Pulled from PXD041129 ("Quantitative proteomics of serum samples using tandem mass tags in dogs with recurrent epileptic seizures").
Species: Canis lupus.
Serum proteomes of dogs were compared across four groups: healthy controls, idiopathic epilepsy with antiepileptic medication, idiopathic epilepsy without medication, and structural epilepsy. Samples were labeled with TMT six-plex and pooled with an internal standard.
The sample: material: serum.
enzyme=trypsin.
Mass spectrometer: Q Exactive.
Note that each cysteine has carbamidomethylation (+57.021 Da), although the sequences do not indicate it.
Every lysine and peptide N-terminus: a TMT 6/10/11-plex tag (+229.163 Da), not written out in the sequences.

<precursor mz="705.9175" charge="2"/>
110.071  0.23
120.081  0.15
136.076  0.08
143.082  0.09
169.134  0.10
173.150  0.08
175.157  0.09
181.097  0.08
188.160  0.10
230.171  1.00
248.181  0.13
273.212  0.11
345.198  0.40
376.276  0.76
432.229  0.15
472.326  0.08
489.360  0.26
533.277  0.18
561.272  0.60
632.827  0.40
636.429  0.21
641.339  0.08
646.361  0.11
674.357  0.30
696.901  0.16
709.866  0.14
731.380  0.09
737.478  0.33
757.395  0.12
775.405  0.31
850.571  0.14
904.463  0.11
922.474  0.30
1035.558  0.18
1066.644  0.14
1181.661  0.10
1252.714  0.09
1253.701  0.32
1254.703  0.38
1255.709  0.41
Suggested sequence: DSEITFIK (99%)
PTMs: only the fixed ones
Precursor error: +2.3 ppm
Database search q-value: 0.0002
Neutral mass: 1409.820 Da
Order taken from the database: none
Matched peaks: 120.081: immonium F; 230.171: cleaved tag; 345.198: b1; 376.276: y1; 432.229: b2; 489.360: y2; 533.277: a3; 561.272: b3; 636.429: y3; 646.361: a4; 674.357: b4; 737.478: y4; 757.395: b5-18; 775.405: b5; 904.463: b6-18; 922.474: b6; 1035.558: b7; 1066.644: y7